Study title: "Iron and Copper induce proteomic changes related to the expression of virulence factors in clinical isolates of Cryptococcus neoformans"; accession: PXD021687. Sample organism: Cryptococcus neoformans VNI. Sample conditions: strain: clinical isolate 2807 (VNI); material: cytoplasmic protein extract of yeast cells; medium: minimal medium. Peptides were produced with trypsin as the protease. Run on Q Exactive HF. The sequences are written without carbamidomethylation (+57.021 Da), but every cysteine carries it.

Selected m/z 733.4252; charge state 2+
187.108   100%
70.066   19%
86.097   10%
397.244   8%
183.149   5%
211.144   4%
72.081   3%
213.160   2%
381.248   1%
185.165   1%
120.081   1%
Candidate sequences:
1. VIAQSTLWGIPIPA 60%
2. another sequence or form 40%
Fragment matches:
70.066: Imm-P
72.081: Imm-V
86.097: Imm-L/I
183.149: internal IP-CO
185.165: a(2)
187.108: y(2)
211.144: internal IP
213.160: b(2)
381.248: internal GIPI
397.244: y(4)